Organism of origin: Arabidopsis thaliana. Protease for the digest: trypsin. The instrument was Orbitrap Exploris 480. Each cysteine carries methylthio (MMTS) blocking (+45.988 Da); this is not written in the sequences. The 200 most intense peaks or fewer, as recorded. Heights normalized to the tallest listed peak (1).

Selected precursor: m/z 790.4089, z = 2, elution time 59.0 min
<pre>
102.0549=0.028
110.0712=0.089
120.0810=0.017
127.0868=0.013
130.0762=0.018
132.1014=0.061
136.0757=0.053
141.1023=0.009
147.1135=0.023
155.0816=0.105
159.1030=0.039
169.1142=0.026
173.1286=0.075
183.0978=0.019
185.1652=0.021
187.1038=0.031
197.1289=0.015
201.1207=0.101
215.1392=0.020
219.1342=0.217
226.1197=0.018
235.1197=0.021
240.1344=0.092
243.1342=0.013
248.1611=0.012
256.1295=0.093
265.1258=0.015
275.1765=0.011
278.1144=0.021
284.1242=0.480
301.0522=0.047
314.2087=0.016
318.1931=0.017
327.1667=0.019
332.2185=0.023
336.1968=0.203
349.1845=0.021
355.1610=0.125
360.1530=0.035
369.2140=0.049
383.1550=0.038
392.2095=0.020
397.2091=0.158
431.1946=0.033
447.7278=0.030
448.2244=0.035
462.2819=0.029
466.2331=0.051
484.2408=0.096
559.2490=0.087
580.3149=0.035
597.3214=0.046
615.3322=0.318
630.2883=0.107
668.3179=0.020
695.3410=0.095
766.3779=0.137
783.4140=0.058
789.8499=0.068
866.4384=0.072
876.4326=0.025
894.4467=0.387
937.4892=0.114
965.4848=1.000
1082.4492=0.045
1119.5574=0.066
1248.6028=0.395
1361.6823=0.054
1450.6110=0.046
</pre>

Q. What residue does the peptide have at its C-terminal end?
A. Residue: leucine or isoleucine (L/I).

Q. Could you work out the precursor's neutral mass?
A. 1578.803 Da, where the mass equals 2 times (m/z − 1.00728).

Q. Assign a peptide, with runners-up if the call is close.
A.
1. VVHPFDAQAPGELSL, 99%

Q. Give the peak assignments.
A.
- 102.0549: imm E
- 110.0712: imm H
- 120.0810: imm F
- 127.0868: internal PG-CO
- 132.1014: y(1)
- 155.0816: internal PG
- 201.1207: y(2)-H2O
- 215.1392: internal EL-CO
- 219.1342: y(2)
- 226.1197: internal APG
- 235.1197: internal HP
- 243.1342: internal EL
- 284.1242: internal PGE
- 314.2087: y(3)-H2O
- 318.1931: b(3)-H2O
- 332.2185: y(3)
- 336.1968: b(3)
- 355.1610: internal APGE
- 360.1530: internal PFD
- 397.2091: internal PGEL
- 431.1946: internal PFDA
- 447.7278: b(8)²⁺
- 484.2408: internal PGELS
- 559.2490: internal PFDAQ
- 580.3149: b(5)
- 597.3214: y(6)-H2O
- 615.3322: y(6)
- 630.2883: internal PFDAQA
- 695.3410: b(6)
- 766.3779: b(7)
- 876.4326: b(8)-H2O
- 894.4467: b(8)
- 937.4892: a(9)
- 965.4848: b(9)
- 1119.5574: b(11)
- 1248.6028: b(12)
- 1361.6823: b(13)

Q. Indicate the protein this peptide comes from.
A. SH3 domain-containing protein 1 (SH3P1, Q9C865), residues 373 to 387; it is shared, with other genes numbering 3.

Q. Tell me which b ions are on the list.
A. b3, b5, b6, b7, b8, b9, b11, b12 and b13.